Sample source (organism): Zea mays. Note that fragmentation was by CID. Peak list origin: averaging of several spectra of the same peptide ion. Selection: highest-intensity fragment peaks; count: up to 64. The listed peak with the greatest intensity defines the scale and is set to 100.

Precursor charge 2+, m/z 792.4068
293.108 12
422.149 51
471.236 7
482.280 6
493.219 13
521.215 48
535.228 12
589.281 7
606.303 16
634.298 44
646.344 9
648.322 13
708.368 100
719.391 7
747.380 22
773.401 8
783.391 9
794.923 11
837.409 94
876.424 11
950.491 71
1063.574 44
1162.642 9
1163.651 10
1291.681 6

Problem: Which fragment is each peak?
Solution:
m/z 708.368: y6
m/z 837.409: y7
m/z 950.491: y8
m/z 422.149: b3
m/z 521.215: b4
m/z 1063.574: y9
m/z 634.298: b5
m/z 747.380: b6
m/z 606.303: a5
m/z 493.219: a4
m/z 293.108: b2
m/z 876.424: b7
m/z 1163.651: y10 isotope
m/z 646.344: y11 2+
m/z 1162.642: y10
m/z 783.391: p-H2O 2+
m/z 719.391: a6
m/z 471.236: internal EEVL
m/z 1291.681: y11
m/z 482.280: y4

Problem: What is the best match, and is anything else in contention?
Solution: YEEVLIEPEAHVR
Confidence: firm

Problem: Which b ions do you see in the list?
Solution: b2, b3, b4, b5, b6 and b7.

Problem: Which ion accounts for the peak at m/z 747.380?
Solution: mz=747.380; ion=b6; description=the first 6 residues (YEEVLI), charge 1+

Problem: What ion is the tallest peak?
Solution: The peak at m/z 708.368 comes from y6, that is, the last 6 residues (PEAHVR), charge 1+.

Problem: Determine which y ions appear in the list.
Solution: y4, y6, y7, y8, y9, y10 and y11.